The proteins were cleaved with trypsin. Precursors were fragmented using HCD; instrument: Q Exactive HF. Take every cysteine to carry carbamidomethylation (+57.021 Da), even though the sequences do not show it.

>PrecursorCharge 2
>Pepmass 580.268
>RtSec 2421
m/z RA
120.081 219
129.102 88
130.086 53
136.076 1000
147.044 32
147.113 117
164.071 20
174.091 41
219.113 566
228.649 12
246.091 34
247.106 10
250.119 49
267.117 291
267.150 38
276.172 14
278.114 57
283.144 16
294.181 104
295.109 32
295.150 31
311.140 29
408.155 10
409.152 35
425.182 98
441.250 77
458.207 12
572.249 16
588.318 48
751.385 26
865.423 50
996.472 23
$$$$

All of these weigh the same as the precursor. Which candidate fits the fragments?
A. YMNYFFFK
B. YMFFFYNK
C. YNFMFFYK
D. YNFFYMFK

Result: A, YMNYFFFK.

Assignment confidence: 0.99
Ion assignments:
120.081,immonium F
129.102,y1-H2O
130.086,y1-NH3
136.076,immonium Y
147.113,y1
246.091,internal-MN
250.119,internal-NY-CO
267.117,a2
276.172,y2-H2O
278.114,internal-NY
283.144,internal-YF-CO
294.181,y2
295.109,b2
311.140,internal-YF
409.152,b3
425.182,internal-NYF
441.250,y3
458.207,internal-YFF
572.249,internal-NYFF
588.318,y4
751.385,y5
865.423,y6
996.472,y7